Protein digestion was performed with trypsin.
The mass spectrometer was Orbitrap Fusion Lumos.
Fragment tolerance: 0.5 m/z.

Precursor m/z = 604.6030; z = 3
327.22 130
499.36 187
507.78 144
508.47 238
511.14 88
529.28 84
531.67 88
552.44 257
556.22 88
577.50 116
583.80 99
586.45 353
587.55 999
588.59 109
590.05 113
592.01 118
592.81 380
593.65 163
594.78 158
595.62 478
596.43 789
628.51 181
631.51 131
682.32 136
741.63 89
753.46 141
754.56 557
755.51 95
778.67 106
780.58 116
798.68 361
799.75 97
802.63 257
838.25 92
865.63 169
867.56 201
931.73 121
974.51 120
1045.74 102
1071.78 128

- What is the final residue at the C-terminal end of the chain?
  K, that is, lysine.

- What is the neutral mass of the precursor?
  That works out to 1810.787 Da: (m/z − 1.00728) × 3.

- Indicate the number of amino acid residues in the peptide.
  Length: 17 residues.

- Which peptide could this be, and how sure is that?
  HADEDNANFGIEGHTGK
Estimated probability: 0.99
Runners-up: nothing close

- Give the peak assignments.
    499.36 y5
  507.78 b9^2+
  592.81 b11^2+
  628.51 y6
  682.32 b6
  741.63 y7
  753.46 b7
  754.56 b14^2+
  798.68 y8
  799.75 y8 M+1
  802.63 y15^2+
  838.25 y16^2+
  867.56 b8
  1071.78 b10

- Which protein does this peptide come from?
  T-complex protein 1 subunit gamma (SELMODRAFT_442408, D8RT66), residues 470 to 486.

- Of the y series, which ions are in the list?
  y5, y6, y7, y8, y15 and y16.